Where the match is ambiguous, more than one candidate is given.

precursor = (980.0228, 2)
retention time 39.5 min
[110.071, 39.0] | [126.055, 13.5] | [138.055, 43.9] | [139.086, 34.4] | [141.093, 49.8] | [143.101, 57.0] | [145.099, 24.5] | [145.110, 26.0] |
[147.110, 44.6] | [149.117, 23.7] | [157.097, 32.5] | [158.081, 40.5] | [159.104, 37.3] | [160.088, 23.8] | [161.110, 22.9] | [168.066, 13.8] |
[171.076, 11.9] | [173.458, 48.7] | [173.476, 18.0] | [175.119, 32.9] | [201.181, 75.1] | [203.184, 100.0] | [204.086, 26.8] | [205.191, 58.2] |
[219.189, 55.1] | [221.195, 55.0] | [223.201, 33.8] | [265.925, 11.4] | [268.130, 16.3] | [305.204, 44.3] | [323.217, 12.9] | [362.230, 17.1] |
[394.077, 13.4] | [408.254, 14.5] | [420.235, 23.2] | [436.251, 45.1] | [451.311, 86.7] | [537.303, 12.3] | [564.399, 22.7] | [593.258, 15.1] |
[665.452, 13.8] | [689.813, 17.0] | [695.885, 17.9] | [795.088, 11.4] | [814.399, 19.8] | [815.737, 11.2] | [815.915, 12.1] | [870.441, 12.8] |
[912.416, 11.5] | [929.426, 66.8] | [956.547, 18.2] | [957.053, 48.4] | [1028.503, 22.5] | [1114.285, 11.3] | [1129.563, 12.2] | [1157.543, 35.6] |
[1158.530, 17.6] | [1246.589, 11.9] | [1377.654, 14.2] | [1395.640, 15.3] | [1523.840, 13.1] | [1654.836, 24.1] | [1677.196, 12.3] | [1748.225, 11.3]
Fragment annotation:
  451.311 y1 +K[iTRAQ8plex]
  564.399 y2 +I
  665.452 y3 +T
  436.251 b1 +[iTRAQ8plex]-M
  537.303 b2 +T
  814.399 b4 +NY
  929.426 b5 +D
  1028.503 b6 +V
  1157.543 b7 +E
  1395.640 b9 +HT
  912.416 b5-17
  1377.654 b9-18
  689.813 b9-17^2
  408.254 a1
  110.071 imm(H)
Candidates, best first:
* [iTRAQ8plex]-MTNYDVEHTIK[iTRAQ8plex] - 0.99
Mods: an iTRAQ 8-plex tag on the N-terminus and an iTRAQ 8-plex tag on K11
Calculated mass: 1958.0393 Da
Error: -4.2 ppm
Explained intensity: 24%
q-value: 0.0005

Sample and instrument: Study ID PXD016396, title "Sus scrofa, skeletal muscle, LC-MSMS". Source organism: Sus scrofa domesticus. Experimental condition: run type: fraction series; strain: Duroc x Landrace x Large White crossbred; material: longissimus dorsi skeletal muscle; multiplexed diets: control (1.31% lysine), lysine deficiency (0.83% lysine), lysine rescue, pooled reference; fraction: 10. Protease: trypsin. Setup: Orbitrap Fusion, HCD.